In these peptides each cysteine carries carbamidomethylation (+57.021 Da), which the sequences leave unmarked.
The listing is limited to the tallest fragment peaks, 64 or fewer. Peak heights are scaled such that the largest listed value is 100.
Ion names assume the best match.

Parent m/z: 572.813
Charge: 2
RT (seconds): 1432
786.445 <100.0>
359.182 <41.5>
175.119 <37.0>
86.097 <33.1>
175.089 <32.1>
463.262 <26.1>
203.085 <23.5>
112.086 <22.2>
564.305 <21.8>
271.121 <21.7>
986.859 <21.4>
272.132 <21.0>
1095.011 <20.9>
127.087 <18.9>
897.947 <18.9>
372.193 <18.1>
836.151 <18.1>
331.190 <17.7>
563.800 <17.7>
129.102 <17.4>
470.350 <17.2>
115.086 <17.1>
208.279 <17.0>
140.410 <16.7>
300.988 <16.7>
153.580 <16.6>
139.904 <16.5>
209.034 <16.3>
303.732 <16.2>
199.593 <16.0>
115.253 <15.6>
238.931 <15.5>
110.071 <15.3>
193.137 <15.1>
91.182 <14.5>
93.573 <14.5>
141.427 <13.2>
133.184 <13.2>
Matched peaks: imm. L/I at 86.097, imm. R-NH3 at 112.086, a2 at 175.089, y1 at 175.119, b2 at 203.085, y2-NH3 at 272.132, a3 at 331.190, b3 at 359.182, b7^2 at 372.193, y8-NH3^2 at 463.262, parent-NH3^2 at 564.305, y7 at 786.445
Peptide: AMRPSVTLNR
How sure: probable, 90%
Mods: none
Monoisotopic mass: 1143.6183 Da
Matched intensity: 47%
Protein match: Isocitrate dehydrogenase [NADP] (idh, A0A0K2G8E9)
Position in protein: 727-736

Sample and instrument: Origin (species): Nitrospira moscoviensis. The sample: run type: fraction series; strain: M-1; genome: NZ_CP011801.1; material: cells; medium: NOB mineral salts medium with nitrite; setting: membrane bioreactor, steady state; extract: soluble protein fraction, high pH reversed-phase fractionated; fraction: high pH fraction 6. Proteins were proteolysed with trypsin. Run on Q Exactive.